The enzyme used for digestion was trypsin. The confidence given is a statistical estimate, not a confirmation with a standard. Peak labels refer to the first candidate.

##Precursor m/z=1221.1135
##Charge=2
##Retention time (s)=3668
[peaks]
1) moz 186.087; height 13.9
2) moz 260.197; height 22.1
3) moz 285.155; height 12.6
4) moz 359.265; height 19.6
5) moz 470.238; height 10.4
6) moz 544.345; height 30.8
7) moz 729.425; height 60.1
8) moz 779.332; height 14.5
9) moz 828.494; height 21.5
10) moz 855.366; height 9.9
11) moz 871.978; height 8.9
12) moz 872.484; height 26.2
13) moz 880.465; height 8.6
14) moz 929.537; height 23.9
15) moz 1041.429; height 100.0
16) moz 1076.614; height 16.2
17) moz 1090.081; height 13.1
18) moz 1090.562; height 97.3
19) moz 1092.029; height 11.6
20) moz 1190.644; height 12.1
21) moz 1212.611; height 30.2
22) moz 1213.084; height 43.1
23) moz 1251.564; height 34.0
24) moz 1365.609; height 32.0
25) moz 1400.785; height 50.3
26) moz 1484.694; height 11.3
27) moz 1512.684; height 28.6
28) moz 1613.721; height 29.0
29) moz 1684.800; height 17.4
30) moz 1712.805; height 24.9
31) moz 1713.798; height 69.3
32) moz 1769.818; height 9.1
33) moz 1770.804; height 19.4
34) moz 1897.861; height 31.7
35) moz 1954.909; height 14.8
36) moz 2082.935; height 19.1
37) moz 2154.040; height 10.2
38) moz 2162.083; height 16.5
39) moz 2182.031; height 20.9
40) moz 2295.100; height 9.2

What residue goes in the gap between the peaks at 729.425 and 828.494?
With a residue mass of 99.068, valine (V) matches the gap of 99.069.

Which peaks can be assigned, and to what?
260.197: y2 +IK, 359.265: y3 +V, 544.345: y5 +GQ, 729.425: y7 +GQ, 828.494: y8 +V, 929.537: y9 +T, 1076.614: y10 +F, 1190.644: y11 +N, 1400.785: y13 +PL, 871.978: y16^2 +RGE, 1090.081: y20^2, 855.366: b7, 1041.429: b9 +GE, 1251.564: b11 +PL, 1365.609: b12 +N, 1512.684: b13 +F, 1613.721: b14 +T, 1712.805: b15 +V, 1769.818: b16 +G, 1897.861: b17 +Q, 1954.909: b18 +G, 2082.935: b19 +Q, 2182.031: b20 +V, 2295.100: b21 +I, 2162.083: y20-NH3, 1684.800: a15, 1212.611: parent-NH3^2, 186.087: int GQ, 285.155: int VGQ

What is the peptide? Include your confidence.
FDASYDRGEPLNFTVGQGQVIK
Confidence: 99%
Runners-up: none in contention